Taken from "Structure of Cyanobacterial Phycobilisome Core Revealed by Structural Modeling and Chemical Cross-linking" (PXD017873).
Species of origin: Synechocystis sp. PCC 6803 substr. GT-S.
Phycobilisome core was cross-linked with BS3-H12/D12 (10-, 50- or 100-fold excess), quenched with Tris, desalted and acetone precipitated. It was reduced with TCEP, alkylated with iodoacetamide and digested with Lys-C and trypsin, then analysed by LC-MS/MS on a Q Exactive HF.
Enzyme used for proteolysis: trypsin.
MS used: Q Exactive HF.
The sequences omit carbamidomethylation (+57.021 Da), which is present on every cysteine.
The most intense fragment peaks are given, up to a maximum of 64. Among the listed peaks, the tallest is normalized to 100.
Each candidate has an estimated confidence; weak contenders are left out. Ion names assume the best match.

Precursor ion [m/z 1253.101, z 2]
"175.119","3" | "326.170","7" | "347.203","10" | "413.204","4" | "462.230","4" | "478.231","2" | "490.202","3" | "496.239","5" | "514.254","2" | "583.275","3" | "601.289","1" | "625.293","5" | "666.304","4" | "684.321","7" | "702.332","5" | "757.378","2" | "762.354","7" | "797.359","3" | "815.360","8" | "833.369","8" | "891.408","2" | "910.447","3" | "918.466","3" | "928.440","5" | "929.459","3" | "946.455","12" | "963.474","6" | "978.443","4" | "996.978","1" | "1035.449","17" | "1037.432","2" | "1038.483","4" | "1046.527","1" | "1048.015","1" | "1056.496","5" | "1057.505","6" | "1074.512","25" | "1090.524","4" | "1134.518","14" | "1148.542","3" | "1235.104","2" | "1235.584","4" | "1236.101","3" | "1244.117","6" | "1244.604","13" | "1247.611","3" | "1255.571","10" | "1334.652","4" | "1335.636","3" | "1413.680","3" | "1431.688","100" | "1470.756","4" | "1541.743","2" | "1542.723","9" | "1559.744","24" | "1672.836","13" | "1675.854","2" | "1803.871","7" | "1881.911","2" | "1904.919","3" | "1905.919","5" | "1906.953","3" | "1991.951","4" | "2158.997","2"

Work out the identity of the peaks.
175.119 y1, 326.170 b3, 347.203 y3, 413.204 b4, 462.230 y4, 496.239 b5-H2O, 514.254 b5, 583.275 b6-H2O, 601.289 b6, 625.293 y5, 684.321 b7-H2O, 702.332 b7, 762.354 y6, 815.360 b8-H2O, 833.369 b8, 918.466 a9, 928.440 b9-H2O, 946.455 b9, 1035.449 y9, 1038.483 y19-NH3^2, 1056.496 b10-H2O, 1057.505 b10-H2O isotope, 1074.512 b10, 1090.524 y20^2, 1134.518 y10, 1247.611 y11, 1413.680 y13-H2O, 1431.688 y13, 1470.756 b14, 1541.743 y14-H2O, 1542.723 y14-NH3, 1559.744 y14, 1672.836 y15, 1803.871 y16, 1904.919 y17, 1905.919 y17 isotope, 1991.951 y18, 2158.997 b20

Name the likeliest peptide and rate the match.
#1 PLDSTSTMLQPSIVGSEHYDTAR	high

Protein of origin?
ATP synthase subunit beta (atpD, P26527), residues 357 to 379.

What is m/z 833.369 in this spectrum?
Identity of m/z 833.369: b8 - the first 8 residues (PLDSTSTM), charge 1+.

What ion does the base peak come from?
What appears at m/z 1431.688 is y13, namely the last 13 residues (PSIVGSEHYDTAR), charge 1+.

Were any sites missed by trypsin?
None present.